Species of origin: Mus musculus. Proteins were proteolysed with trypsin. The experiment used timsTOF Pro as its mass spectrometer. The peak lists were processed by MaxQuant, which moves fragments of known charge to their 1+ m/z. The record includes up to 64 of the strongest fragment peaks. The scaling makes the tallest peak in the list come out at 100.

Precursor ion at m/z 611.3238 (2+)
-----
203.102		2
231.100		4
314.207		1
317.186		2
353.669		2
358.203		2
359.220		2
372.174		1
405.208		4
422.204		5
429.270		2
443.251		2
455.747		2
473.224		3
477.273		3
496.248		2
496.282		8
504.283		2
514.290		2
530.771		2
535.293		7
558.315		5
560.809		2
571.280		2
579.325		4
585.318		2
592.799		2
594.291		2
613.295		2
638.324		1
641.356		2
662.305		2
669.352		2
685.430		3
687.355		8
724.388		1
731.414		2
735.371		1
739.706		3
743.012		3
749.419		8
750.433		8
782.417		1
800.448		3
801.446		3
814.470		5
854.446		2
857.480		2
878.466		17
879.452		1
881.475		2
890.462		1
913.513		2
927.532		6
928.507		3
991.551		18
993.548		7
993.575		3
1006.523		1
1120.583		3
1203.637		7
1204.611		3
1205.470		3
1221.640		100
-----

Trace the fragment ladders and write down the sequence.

The precursor's neutral mass is 1220.633 Da, given m/z 611.3238 and charge 2+.

From a start of water plus a proton (19.018), the y ions read from the C-terminal end:
y? 422.204: +403.186 = unidentified residues
y? 535.293: +113.089 = L/I
y? 749.419: +214.126 = a gap that fits L/I + T (order open)
y? 878.466: +129.047 = E
y? 991.551: +113.085 = L/I
y? 1120.583: +129.032 = E
Step from the final y ion to the whole peptide (MH+): 101.06 = T

b ions read from the N-terminal end; the starting point is a proton (1.007):
b2 231.100: +230.093 = a gap that fits E + T, or M + V (order open)
b4 473.224: +242.124 = a gap that fits E + L/I, or K + N (order open)
b? 687.355: +214.131 = a gap that fits L/I + T (order open)
b? 800.448: +113.093 = L/I
b? 928.507: +128.059 = Q
From the final b ion to the whole peptide (MH+ minus water): 275.12 = a gap that fits F + Q, or K + M(+15.99) (order open)

Partial sequence: TELE<214.131>LQ<275.12>. L stands for leucine or isoleucine, which have the same mass.

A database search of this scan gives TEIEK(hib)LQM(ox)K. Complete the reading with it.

K(hib) accounts for the 214.131 gap (calc. 214.132).
M(ox)K accounts for the 275.12 gap (calc. 275.130).
Peptide mass: 1220.632 Da (calculated).

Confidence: 0.90
Ions assigned:
1221.640: prec
991.551: y7
878.466: y6
496.282: y7(2+)
687.355: b5
749.419: y5
535.293: y4
422.204: y3
814.470: y6-CH4SO
231.100: b2
579.325: prec-CH4SO(2+)
473.224: b4
1120.583: y8
685.430: y5-CH4SO
928.507: b7
800.448: b6
455.747: b7-H2O(2+)
560.809: y8(2+)
203.102: a2
669.352: b5-H2O
782.417: b6-H2O
372.174: int EIE